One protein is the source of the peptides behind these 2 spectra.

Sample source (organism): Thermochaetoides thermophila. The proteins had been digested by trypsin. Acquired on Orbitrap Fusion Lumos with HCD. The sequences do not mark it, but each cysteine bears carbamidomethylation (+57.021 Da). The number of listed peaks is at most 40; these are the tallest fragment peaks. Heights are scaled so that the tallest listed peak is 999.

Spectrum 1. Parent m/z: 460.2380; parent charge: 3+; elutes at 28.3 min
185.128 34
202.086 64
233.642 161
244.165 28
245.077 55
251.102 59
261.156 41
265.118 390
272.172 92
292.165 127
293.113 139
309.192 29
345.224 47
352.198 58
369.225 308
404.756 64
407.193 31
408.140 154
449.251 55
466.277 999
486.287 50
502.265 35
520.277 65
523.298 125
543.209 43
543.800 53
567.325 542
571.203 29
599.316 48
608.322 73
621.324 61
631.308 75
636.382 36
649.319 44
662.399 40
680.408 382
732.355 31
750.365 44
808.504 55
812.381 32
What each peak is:
272.172,y2
369.225,y3
466.277,y4
233.642,y4++
567.325,y5
680.408,y6
808.504,y7
404.756,y7++
486.287,y8++
543.800,y9++
608.322,y10++
293.113,b2
408.140,b3
571.203,b4
812.381,b6
352.198,y3-NH3
449.251,y4-NH3
662.399,y6-H2O
599.316,y10-H2O++
265.118,a2
543.209,a4
245.077,internal ED
292.165,internal YK
407.193,internal DYK
520.277,internal DYKI
Possible peptides: {"YEDYKITPPPR": "high"}

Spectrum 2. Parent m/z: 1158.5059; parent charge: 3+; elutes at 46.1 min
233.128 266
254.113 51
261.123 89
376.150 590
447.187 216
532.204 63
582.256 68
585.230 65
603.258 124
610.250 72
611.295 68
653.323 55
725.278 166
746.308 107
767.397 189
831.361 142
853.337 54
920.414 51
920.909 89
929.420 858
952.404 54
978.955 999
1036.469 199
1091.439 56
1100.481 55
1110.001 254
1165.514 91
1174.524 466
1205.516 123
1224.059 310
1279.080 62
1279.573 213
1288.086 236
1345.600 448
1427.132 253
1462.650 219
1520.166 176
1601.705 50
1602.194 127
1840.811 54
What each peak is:
611.295,y4
767.397,y5
1205.516,y8
603.258,y8++
746.308,y11++
831.361,y13++
929.420,y15++
978.955,y16++
1036.469,y17++
1110.001,y18++
1174.524,y19++
1224.059,y20++
1288.086,y21++
1345.600,y22++
1427.132,y23++
1462.650,y24++
1520.166,y25++
1601.705,y26++
1100.481,y27+++
1840.811,y15-NH3
920.414,y15-H2O++
920.909,y15-NH3++
1165.514,y19-H2O++
1279.080,y21-H2O++
1279.573,y21-NH3++
254.113,b3-H2O
532.204,b5-H2O
233.128,internal PY-CO
261.123,internal PY
376.150,internal PYD
447.187,internal PYDA
610.250,internal PYDAY
725.278,internal PYDAYD
1602.194,y26++ 13C
Possible peptides: {"SSPYDAYDQVEFDVPVGINGDCYDRYLCR": "high"}

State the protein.
NADH-ubiquinone oxidoreductase 49 kDa subunit-like protein (CTHT_0057080, G0SCG0, Chaetomium thermophilum).

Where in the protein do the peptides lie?
SSPYDAYDQVEFDVPVGINGDCYDRYLCR (348-376), YEDYKITPPPR (401-411).

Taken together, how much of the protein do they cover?
Coverage: 40 of 506 residues, 8%.